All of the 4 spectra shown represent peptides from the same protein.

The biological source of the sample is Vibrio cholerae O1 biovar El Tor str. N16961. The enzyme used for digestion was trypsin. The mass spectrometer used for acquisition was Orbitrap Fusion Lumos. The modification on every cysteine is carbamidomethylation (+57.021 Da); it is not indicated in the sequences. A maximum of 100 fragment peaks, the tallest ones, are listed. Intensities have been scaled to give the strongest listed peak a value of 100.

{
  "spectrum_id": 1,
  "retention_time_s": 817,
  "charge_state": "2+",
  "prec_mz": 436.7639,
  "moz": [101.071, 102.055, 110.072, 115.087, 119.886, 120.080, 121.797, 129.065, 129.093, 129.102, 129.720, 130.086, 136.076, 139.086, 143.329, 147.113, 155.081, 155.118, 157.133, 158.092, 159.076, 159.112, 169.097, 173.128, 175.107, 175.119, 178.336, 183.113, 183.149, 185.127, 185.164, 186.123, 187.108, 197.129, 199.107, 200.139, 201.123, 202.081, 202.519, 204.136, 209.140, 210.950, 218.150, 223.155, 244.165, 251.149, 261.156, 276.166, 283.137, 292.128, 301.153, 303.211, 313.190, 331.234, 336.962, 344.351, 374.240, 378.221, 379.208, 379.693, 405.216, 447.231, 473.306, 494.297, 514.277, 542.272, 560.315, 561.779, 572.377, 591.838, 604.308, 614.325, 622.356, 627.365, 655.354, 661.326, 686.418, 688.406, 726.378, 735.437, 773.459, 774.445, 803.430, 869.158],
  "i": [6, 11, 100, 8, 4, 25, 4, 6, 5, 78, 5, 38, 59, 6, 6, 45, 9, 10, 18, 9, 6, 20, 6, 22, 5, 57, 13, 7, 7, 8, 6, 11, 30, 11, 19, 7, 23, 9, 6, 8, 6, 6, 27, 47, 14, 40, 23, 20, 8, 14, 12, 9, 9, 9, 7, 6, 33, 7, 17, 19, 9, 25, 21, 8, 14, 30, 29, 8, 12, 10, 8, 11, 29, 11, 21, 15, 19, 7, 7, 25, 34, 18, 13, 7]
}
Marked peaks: y1 +K 147.113 | y2 +G 204.136 | y3 +G 261.156 | y4 +I 374.240 | y5 +V 473.306 | y6 +V 572.377 | y7 +N 686.418 | y8 +S 773.459 | b2 +VS 187.108 | b3 +N 301.153 | y1-H2O 129.102 | y1-NH3 130.086 | y2-H2O 186.123 | y8-H2O^2+ 378.221 | b2-H2O 169.097 | b3-H2O 283.137 | a2 159.112 | int. NVV 313.190
Peptide call: VSNVVIGGK
Match confidence: secure

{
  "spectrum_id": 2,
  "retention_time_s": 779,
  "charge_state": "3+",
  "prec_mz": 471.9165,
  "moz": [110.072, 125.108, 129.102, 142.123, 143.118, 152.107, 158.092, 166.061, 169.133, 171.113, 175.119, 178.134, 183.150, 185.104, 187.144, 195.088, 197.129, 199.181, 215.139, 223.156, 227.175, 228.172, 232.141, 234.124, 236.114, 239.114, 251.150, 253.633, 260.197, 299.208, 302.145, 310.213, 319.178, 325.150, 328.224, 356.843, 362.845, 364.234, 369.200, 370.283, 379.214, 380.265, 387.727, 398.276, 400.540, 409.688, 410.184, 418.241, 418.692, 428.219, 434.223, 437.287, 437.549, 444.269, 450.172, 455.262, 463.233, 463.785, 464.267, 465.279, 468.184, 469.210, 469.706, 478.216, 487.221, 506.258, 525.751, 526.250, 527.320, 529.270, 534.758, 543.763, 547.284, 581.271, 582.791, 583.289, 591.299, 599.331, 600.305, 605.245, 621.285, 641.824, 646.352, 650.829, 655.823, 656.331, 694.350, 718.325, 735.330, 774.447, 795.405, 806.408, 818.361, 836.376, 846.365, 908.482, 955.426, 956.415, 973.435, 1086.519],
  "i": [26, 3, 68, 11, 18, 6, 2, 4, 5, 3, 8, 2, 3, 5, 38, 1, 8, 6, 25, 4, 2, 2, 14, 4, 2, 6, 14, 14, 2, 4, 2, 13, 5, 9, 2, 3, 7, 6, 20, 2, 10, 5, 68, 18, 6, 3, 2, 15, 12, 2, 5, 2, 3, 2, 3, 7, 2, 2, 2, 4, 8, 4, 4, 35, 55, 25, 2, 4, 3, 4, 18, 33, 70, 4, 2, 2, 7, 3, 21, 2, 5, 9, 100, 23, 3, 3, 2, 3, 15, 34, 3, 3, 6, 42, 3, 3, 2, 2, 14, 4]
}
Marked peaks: y1 +R 175.119 | y2 +G 232.141 | y3 +H 369.200 | y3^2+ 185.104 | y4 +H 506.258 | y4^2+ 253.633 | y5 +D 621.285 | y6 +N 735.330 | y7 +T 836.376 | y7^2+ 418.692 | y8 +H 973.435 | y8^2+ 487.221 | y9 +L 1086.519 | y9^2+ 543.763 | y9^3+ 362.845 | y10^2+ +I 600.305 | y10^3+ 400.540 | y11^2+ +T 650.829 | y11^3+ 434.223 | b2 +LT 215.139 | b3 +I 328.224 | b8 908.482 | y1-NH3 158.092 | y7-H2O 818.361 | y7-H2O^2+ 409.688 | y8-H2O 955.426 | y8-NH3 956.415 | y8-H2O^2+ 478.216 | y9-H2O^2+ 534.758 | y10-H2O^2+ 591.299 | y11-H2O^2+ 641.824 | b2-H2O 197.129 | b3-H2O 310.213 | b10-NH3^2+ 583.289 | a2 187.144 | int. HG 195.088 | int. IL-CO 199.181 | int. LH-CO 223.156 | int. IL 227.175 | int. HT 239.114 | int. LH 251.150 | int. ILH 364.234 | int. TILH 465.279 | int. HTND 468.184 | imm. H 110.072
Peptide call: LTILHTNDHHGR
Match confidence: secure
Further peaks fit a co-eluting peptide: GIKVEVSGR, charge 2, m/z 472.78; its peaks: b2 171.113 | b3 299.208 | b4 398.276 | y4 418.241 | b5 527.320 | y5 547.284 | y6 646.352 | y7 774.447

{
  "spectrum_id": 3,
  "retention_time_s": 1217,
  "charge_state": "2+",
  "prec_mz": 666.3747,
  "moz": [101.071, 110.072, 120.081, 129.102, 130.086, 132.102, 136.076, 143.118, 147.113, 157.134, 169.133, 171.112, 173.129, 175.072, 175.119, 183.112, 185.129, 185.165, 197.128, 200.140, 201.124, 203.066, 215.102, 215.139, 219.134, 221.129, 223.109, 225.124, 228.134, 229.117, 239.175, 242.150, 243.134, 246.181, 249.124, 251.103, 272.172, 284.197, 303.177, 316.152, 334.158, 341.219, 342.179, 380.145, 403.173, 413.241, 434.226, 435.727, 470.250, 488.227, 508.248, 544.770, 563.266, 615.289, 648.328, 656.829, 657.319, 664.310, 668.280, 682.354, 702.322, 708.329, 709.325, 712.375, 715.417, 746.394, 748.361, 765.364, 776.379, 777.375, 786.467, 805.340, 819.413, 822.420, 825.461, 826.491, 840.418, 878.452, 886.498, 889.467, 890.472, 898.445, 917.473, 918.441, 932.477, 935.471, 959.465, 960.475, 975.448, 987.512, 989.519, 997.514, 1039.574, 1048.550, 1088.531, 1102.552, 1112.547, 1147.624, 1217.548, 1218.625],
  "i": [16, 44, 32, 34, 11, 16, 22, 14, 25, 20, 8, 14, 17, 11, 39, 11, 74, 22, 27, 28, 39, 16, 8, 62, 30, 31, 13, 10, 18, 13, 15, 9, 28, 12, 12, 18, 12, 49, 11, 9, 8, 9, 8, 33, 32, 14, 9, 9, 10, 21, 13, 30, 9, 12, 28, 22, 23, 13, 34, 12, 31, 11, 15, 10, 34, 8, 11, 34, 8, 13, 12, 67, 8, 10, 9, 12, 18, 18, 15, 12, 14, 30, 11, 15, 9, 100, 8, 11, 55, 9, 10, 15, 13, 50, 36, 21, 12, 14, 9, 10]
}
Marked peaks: y1 +K 147.113 | y4 +DTA 434.226 | y5 +E 563.266 | y6 +T 664.310 | y7 +T 765.364 | y8 +L 878.452 | y9 +G 935.471 | y10 +I 1048.550 | y11 +V 1147.624 | b2 +IA 185.129 | b3 +V 284.197 | y1-H2O 129.102 | y1-NH3 130.086 | y2-H2O 200.140 | y2-NH3 201.124 | y9-NH3 918.441 | a2 157.134 | int. AVIG 341.219
Peptide call: IAVIGLTTEDTAK
Match confidence: secure

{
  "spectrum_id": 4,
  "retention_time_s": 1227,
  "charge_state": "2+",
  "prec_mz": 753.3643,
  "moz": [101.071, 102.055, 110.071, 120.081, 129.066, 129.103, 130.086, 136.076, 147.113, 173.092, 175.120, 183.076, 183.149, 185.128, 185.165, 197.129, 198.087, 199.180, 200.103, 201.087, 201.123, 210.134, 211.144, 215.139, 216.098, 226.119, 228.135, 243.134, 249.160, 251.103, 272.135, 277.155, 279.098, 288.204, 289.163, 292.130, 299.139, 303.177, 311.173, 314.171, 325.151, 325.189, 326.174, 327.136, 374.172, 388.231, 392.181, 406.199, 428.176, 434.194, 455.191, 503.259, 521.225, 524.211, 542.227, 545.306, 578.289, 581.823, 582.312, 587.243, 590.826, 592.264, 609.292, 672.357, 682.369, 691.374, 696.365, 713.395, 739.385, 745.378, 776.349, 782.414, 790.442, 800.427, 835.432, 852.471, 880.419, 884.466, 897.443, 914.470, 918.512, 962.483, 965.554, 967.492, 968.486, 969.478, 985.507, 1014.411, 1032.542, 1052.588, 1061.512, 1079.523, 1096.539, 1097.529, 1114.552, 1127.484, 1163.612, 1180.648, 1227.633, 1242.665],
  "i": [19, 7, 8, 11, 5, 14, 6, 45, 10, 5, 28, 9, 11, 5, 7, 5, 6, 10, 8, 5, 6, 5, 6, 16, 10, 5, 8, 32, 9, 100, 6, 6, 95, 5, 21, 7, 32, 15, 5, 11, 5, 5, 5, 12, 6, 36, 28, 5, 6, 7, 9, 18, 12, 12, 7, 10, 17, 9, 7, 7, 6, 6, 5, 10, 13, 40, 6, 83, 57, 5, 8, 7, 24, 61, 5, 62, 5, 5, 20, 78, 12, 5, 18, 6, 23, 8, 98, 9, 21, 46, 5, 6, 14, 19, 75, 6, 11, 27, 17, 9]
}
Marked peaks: y1 +R 175.120 | y2 +N 289.163 | y3 +V 388.231 | y4 +D 503.259 | y6 +PI 713.395 | y7 +S 800.427 | y8 +N 914.470 | y9 +A 985.507 | y10 +E 1114.552 | y11 +L 1227.633 | b2 +DY 279.098 | b3 +L 392.181 | b4 +E 521.225 | b5 +A 592.264 | y2-NH3 272.135 | y6-NH3 696.365 | y7-H2O 782.414 | y8-NH3 897.443 | y9-H2O 967.492 | y9-NH3 968.486 | y10-H2O 1096.539 | y10-NH3 1097.529 | b3-H2O 374.172 | a2 251.103 | int. EA-CO 173.092 | int. EA-H2O 183.076 | int. PI-CO 183.149 | int. EA 201.087 | int. PI 211.144 | int. LE-CO 215.139 | int. LE 243.134 | int. YL-CO 249.160 | int. YL 277.155 | int. LEA 314.171 | int. PID 326.174 | int. YLE 406.199 | imm. E 102.055 | imm. Y 136.076
Peptide call: DYLEANSPIDVNR
Match confidence: secure

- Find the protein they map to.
  5'-nucleotidase (nutA, Q9KQ30).

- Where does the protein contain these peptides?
  LTILHTNDHHGR (38-49), IAVIGLTTEDTAK (169-181), VSNVVIGGK (478-486), DYLEANSPIDVNR (531-543).

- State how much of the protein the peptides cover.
  8% of the sequence (47 out of 553 residues).